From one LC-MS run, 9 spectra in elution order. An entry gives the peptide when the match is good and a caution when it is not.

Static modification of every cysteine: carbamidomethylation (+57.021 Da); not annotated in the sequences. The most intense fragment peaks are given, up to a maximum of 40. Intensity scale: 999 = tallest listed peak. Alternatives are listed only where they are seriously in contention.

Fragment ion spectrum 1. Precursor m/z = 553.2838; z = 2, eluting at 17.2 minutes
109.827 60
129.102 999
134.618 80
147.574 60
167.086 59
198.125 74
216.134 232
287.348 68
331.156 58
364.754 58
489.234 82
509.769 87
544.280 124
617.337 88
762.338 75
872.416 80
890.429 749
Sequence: SKGTDGGRAEK
Probability: 90%
Peak identities:
109.827 60 unknown
129.102 999 y1-H2O
134.618 80 unknown
147.574 60 unknown
167.086 59 unknown
198.125 74 b2-H2O
216.134 232 b2
287.348 68 unknown
331.156 58 unknown
364.754 58 unknown
489.234 82 b5
509.769 87 y10++
544.280 124 prec-H2O++
617.337 88 y6
762.338 75 unknown
872.416 80 y9-H2O
890.429 749 y9

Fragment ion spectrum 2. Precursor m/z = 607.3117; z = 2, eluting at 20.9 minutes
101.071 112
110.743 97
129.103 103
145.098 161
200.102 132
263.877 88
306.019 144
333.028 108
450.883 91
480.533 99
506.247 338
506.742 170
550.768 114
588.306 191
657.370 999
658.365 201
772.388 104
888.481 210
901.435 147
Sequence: IAQEDPEKQR
Probability: 90%
Peak identities:
101.071 112 immonium Q
110.743 97 unknown
129.103 103 unknown
145.098 161 unknown
200.102 132 internal-AQ
263.877 88 unknown
306.019 144 unknown
333.028 108 unknown
450.883 91 unknown
480.533 99 unknown
506.247 338 y8-H2O++
506.742 170 y8-NH3++
550.768 114 y9++
588.306 191 unknown
657.370 999 y5
658.365 201 unknown
772.388 104 y6
888.481 210 unknown
901.435 147 y7

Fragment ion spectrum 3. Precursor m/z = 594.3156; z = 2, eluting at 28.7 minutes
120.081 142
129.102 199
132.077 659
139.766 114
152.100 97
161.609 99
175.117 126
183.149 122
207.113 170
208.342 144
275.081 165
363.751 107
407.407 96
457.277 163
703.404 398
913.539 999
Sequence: NCPISAKLER
Probability: 90%
Peak identities:
120.081 142 unknown
129.102 199 unknown
132.077 659 unknown
139.766 114 unknown
152.100 97 unknown
161.609 99 unknown
175.117 126 y1
183.149 122 unknown
207.113 170 unknown
208.342 144 unknown
275.081 165 b2
363.751 107 unknown
407.407 96 unknown
457.277 163 y8++
703.404 398 y6
913.539 999 y8

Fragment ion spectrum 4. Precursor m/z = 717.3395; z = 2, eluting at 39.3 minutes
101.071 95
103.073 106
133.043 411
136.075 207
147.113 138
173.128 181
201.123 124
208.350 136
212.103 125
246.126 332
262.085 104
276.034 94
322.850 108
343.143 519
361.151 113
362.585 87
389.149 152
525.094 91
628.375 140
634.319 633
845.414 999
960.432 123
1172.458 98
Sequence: VTCIDPNPNFEK
Probability: 99%
Peak identities:
101.071 95 unknown
103.073 106 unknown
133.043 411 immonium C(cam)
136.075 207 unknown
147.113 138 y1
173.128 181 a2
201.123 124 b2
208.350 136 unknown
212.103 125 internal-PN
246.126 332 unknown
262.085 104 internal-TC
276.034 94 unknown
322.850 108 unknown
343.143 519 b3-H2O
361.151 113 b3
362.585 87 unknown
389.149 152 internal-CID
525.094 91 unknown
628.375 140 unknown
634.319 633 y5
845.414 999 y7
960.432 123 y8
1172.458 98 unknown

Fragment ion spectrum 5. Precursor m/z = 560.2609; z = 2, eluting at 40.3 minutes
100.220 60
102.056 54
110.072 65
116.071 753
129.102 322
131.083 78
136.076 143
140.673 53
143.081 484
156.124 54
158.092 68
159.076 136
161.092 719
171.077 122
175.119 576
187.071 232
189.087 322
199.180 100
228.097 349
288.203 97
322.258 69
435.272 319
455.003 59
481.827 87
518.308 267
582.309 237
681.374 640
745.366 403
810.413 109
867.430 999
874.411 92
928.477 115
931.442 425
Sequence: STGEYM[+15.9949]FIR
Probability: 99%
Peak identities:
100.220 60 unknown
102.056 54 immonium E
110.072 65 unknown
116.071 753 unknown
129.102 322 unknown
131.083 78 internal-TG-CO
136.076 143 immonium Y
140.673 53 unknown
143.081 484 unknown
156.124 54 unknown
158.092 68 y1-NH3
159.076 136 internal-TG
161.092 719 a2
171.077 122 b2-H2O
175.119 576 y1
187.071 232 internal-GE
189.087 322 b2
199.180 100 unknown
228.097 349 b3-H2O
288.203 97 y2
322.258 69 unknown
435.272 319 y3
455.003 59 unknown
481.827 87 unknown
518.308 267 y4-CH4SO
582.309 237 y4
681.374 640 y5-CH4SO
745.366 403 y5
810.413 109 y6-CH4SO
867.430 999 unknown
874.411 92 y6
928.477 115 unknown
931.442 425 y7

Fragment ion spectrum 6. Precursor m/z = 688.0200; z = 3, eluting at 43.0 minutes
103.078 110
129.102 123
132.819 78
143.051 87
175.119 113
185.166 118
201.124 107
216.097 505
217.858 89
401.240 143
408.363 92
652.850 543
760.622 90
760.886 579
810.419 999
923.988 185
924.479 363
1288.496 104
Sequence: SQNIVTDSSSLSAEAIRQR
Probability: 90%
Peak identities:
103.078 110 unknown
129.102 123 unknown
132.819 78 unknown
143.051 87 unknown
175.119 113 y1
185.166 118 unknown
201.124 107 internal-VT
216.097 505 b2
217.858 89 unknown
401.240 143 unknown
408.363 92 unknown
652.850 543 y12++
760.622 90 unknown
760.886 579 y14++
810.419 999 y15++
923.988 185 y17++
924.479 363 unknown
1288.496 104 unknown

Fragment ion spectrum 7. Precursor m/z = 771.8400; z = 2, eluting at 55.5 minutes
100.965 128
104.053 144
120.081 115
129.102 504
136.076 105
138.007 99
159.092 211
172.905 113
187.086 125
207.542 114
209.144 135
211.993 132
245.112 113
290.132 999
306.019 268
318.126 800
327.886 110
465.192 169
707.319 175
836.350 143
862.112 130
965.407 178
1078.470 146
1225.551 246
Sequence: MWFLEESNETEK
Probability: 90%
Peak identities:
100.965 128 unknown
104.053 144 immonium M
120.081 115 immonium F
129.102 504 y1-H2O
136.076 105 unknown
138.007 99 unknown
159.092 211 immonium W
172.905 113 unknown
187.086 125 unknown
207.542 114 unknown
209.144 135 unknown
211.993 132 unknown
245.112 113 unknown
290.132 999 a2
306.019 268 unknown
318.126 800 b2
327.886 110 unknown
465.192 169 b3
707.319 175 b5
836.350 143 b6
862.112 130 unknown
965.407 178 y8
1078.470 146 y9
1225.551 246 y10

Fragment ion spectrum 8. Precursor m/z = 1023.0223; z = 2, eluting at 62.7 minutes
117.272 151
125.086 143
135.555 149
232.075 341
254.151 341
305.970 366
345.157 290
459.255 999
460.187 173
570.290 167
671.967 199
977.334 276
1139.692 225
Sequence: ACLWGTGCVAGVLLQPSGAK
Probability: 60%
Peak identities:
117.272 151 unknown
125.086 143 unknown
135.555 149 unknown
232.075 341 b2
254.151 341 unknown
305.970 366 unknown
345.157 290 b3
459.255 999 y5
460.187 173 unknown
570.290 167 y6-NH3
671.967 199 unknown
977.334 276 unknown
1139.692 225 y12

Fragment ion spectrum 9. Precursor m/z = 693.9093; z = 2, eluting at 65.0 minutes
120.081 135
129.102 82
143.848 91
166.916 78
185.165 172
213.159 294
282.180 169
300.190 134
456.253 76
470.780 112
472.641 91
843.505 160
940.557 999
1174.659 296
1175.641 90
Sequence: VLSFPGGSLLLAGR
Probability: 90%
Peak identities:
120.081 135 immonium F
129.102 82 unknown
143.848 91 unknown
166.916 78 unknown
185.165 172 a2
213.159 294 b2
282.180 169 b3-H2O
300.190 134 b3
456.253 76 unknown
470.780 112 y10++
472.641 91 unknown
843.505 160 y9
940.557 999 y10
1174.659 296 y12
1175.641 90 unknown

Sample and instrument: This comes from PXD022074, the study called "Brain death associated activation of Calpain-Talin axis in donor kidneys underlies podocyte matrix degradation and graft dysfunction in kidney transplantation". Source organism: Homo sapiens. Sample details: run type: fraction series; material: kidney cortex biopsy, pooled; fraction: gel slice 03. Enzyme used for proteolysis: trypsin. These spectra were measured on Q Exactive HF.